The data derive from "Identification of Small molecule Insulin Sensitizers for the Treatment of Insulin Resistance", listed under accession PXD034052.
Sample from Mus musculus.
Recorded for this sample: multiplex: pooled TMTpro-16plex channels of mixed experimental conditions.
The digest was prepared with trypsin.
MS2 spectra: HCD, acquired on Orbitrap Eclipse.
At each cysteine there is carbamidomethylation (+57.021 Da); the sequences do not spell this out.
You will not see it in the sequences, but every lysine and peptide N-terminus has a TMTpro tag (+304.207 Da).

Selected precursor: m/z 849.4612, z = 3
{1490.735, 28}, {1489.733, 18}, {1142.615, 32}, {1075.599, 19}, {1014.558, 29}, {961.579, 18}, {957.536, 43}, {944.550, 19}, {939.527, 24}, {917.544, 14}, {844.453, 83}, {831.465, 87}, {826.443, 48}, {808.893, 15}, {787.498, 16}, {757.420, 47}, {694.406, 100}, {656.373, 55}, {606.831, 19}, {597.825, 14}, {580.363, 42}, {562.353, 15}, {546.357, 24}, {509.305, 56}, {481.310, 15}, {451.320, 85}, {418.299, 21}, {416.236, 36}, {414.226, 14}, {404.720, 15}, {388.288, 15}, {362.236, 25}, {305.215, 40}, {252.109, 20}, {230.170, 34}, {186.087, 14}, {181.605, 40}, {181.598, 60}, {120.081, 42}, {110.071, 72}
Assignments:
y1 +K: 451.320
y2 +E: 580.363
y3 +N: 694.406
y4 +H: 831.465
y4 2+: 416.236
y5 +I: 944.550
b1 +G: 362.236
b2 +F: 509.305
b3 +F: 656.373
b4 +T: 757.420
b5 +S: 844.453
b6 +I: 957.536
b7 +G: 1014.558
b8 +Q: 1142.615
b11 +MTD: 1489.733
y2-H2O: 562.353
b5-H2O: 826.443
b6-H2O: 939.527
a2: 481.310
internal GQ: 186.087
internal HN: 252.109
Imm-H: 110.071
Imm-F: 120.081
tag ion: 305.215
b11 M+1: 1490.735
Best match: GFFTSIGQMTDLIHNEK, very strong, 99%
Modified residues: only the fixed ones; Chemical formula: C102[13C]14H182N24[15N]4O33S; Theoretical neutral mass: 2545.3496 Da; Precursor mass error: +4.8 ppm; Bonds covered: 14 of 16; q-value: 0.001; Source protein: Prolyl 4-hydroxylase subunit alpha-1 (P4ha1, Q60715); Peptide ends: one end was not made by the enzyme